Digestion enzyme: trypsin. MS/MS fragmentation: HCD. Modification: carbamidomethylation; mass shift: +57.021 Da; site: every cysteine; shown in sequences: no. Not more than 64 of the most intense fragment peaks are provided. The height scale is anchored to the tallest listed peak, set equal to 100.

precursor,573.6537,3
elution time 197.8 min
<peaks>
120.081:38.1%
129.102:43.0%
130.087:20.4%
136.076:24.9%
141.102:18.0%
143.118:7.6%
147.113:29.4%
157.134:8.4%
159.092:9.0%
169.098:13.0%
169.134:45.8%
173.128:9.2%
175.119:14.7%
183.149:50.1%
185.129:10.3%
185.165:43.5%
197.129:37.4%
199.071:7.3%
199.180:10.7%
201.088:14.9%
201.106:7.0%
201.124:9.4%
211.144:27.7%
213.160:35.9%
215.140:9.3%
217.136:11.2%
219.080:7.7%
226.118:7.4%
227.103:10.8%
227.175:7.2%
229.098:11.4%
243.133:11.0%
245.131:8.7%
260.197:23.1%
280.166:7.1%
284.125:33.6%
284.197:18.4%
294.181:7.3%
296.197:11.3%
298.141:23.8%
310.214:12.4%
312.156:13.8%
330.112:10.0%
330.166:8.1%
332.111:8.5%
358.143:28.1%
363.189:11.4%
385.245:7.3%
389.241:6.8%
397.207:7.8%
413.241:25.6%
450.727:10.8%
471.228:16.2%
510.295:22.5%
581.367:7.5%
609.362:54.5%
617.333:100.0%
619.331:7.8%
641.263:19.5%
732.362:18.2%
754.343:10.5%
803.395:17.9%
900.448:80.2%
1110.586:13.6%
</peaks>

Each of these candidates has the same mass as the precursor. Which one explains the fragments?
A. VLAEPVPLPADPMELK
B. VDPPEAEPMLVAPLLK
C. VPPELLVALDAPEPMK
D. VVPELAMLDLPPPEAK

VLAEPVPLPADPMELK, labeled A. Matched b and y ions: 14 for A, 3 for B, 5 for C and 4 for D.

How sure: 99%
Annotation:
m/z 129.102: y1-H2O
m/z 130.087: y1-NH3
m/z 141.102: int PA-CO
m/z 147.113: y1
m/z 157.134: int LA-CO
m/z 169.098: int PA
m/z 169.134: int PV-CO
m/z 183.149: int PL-CO
m/z 185.129: int LA
m/z 185.165: a2
m/z 197.129: int PV
m/z 201.088: int AE
m/z 211.144: int PL
m/z 213.160: b2
m/z 215.140: int EL-CO
m/z 227.103: int EP
m/z 243.133: int EL
m/z 260.197: y2
m/z 284.125: int PAD
m/z 284.197: b3
m/z 294.181: int PVP
m/z 298.141: int AEP
m/z 310.214: int VPL
m/z 358.143: int PME
m/z 385.245: a4
m/z 389.241: y3
m/z 397.207: int AEPV
m/z 413.241: b4
m/z 450.727: y8²⁺
m/z 471.228: int PMEL
m/z 510.295: b5
m/z 581.367: a6
m/z 609.362: b6
m/z 617.333: y5
m/z 641.263: int PADPME
m/z 732.362: y6
m/z 803.395: y7
m/z 900.448: y8
m/z 1110.586: y10